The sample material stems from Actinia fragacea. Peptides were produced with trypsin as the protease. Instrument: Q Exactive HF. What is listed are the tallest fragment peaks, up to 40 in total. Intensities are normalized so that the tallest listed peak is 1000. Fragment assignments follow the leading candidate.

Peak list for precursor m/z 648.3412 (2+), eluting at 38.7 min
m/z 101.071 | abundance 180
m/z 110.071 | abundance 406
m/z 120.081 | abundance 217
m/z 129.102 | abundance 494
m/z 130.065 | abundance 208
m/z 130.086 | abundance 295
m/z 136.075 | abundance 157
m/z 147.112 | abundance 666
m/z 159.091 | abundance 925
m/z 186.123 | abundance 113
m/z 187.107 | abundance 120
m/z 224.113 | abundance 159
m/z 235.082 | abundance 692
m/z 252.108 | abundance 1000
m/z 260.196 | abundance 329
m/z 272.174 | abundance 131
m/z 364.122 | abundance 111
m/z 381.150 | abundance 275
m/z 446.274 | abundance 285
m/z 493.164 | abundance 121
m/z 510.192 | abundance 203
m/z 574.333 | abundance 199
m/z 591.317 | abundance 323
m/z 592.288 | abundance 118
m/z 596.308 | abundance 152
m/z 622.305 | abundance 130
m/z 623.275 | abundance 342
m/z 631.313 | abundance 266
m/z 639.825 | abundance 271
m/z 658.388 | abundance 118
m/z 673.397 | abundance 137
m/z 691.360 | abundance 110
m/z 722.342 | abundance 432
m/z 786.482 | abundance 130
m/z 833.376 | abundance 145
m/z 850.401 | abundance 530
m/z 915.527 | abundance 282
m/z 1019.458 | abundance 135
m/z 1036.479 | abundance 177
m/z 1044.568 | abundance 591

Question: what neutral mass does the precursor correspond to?
The expression (m/z − 1.00728) × 2 evaluates to 1294.668 Da.

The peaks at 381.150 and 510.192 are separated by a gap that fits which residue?
Spacing 129.042 -> glutamate (E), residue mass 129.043.

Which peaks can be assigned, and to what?
147.112 = y1 +K, 260.196 = y2 +I, 446.274 = y3 +W, 574.333 = y4 +Q, 673.397 = y5 +V, 786.482 = y6 +L, 915.527 = y7 +E, 1044.568 = y8 +E, 591.317 = y9++ +H, 252.108 = b2 +NH, 381.150 = b3 +E, 510.192 = b4 +E, 623.275 = b5 +L, 722.342 = b6 +V, 850.401 = b7 +Q, 1036.479 = b8 +W, 129.102 = y1-H2O, 130.086 = y1-NH3, 235.082 = b2-NH3, 364.122 = b3-NH3, 493.164 = b4-NH3, 833.376 = b7-NH3, 1019.458 = b8-NH3, 224.113 = a2, 639.825 = precursor-NH3++, 101.071 = imm. Q, 110.071 = imm. H, 159.091 = imm. W

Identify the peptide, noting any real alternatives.
NHEELVQWIK
Certainty: high

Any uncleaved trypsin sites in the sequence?
Count: 0.